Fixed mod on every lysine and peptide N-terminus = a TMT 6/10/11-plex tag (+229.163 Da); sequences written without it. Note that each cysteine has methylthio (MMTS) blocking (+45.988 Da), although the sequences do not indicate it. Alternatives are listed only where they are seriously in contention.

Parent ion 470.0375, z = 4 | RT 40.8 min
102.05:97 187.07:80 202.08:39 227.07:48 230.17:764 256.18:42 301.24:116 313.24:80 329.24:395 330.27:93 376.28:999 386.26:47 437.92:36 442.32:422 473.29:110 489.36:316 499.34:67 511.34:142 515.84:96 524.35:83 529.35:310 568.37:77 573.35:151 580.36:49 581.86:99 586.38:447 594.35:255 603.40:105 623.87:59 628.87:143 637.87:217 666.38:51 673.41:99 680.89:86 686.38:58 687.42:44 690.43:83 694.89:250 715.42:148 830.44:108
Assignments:
376.28  y1 +K
489.36  y2 +I
603.40  y3 +N
690.43  y4 +S
524.35  y5²⁺ +K
581.86  y6²⁺ +D
329.24  b1 +V
442.32  b2 +L
529.35  b3 +S
586.38  b4 +G
715.42  b5 +E
830.44  b6 +D
594.35  b7²⁺ +K
637.87  b8²⁺ +S
694.89  b9²⁺ +N
673.41  y4-NH3
515.84  y5-NH3²⁺
573.35  y6-NH3²⁺
666.38  y8-NH3²⁺
511.34  b3-H2O
568.37  b4-H2O
628.87  b8-H2O²⁺
686.38  b9-NH3²⁺
301.24  a1
687.42  a5
187.07  internal-GE
202.08  internal-SN
473.29  internal-DK
102.05  immonium E
230.17  whole tag
ID: VLSGEDKSNIK, probability 0.99
Formula: C74[13C]12H148N17[15N]3O25 | Theoretical neutral mass: 1876.1238 Da | Precursor error: -1.6 ppm | Matched intensity: 91% | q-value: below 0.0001

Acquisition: In terms of species, the sample is from Mus musculus. Conditions of this sample: strain: C57BL/6J; material: quadriceps muscle; extract: TiO2 phosphopeptide enrichment (acetyl-lysine flow-through); sex: female; mixed groups: young, aged, aged + Corylin, pooled reference. The peptides come from proteins digested with trypsin. The mass spectrometer was Orbitrap Fusion Lumos.